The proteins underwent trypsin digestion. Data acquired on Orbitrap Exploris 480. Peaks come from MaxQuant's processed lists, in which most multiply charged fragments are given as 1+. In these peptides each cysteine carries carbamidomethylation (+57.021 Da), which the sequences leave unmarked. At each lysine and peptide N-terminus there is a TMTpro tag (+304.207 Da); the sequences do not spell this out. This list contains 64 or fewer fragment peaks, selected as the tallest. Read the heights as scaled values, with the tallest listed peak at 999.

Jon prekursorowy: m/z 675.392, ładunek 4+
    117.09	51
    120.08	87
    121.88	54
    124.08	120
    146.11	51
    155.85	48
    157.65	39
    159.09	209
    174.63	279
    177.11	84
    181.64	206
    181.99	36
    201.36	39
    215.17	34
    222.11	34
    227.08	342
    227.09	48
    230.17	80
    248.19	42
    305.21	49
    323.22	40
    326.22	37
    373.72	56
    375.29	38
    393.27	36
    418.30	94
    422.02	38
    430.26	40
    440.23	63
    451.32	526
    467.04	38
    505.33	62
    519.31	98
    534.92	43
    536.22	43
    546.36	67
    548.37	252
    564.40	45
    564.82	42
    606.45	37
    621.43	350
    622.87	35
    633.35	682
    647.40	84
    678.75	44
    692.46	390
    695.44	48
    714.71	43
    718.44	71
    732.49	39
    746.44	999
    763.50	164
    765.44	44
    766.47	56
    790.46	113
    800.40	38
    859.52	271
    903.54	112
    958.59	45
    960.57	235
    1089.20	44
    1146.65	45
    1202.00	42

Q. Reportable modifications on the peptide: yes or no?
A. Yes, as follows: oxidation on M15.

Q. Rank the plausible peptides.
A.
* VDNLIVGGGIANTFM[+15.9949]LAAGLK | near certain

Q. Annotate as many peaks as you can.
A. 120.08 imm(F); 305.21 intact tag; 451.32 y_1; 519.31 b_2; 564.40 y_2; 621.43 y_3; 633.35 b_3; 692.46 y_4; 718.44 a_4; 746.44 b_4; 763.50 y_5; 859.52 b_5; 958.59 b_6

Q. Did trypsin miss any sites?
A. Zero missed sites.

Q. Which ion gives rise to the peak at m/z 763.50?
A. The ion at m/z 763.50 is y_5, corresponding to the last 5 residues (AAGLK), charge 1+.

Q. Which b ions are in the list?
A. b2, b3, b4, b5 and b6.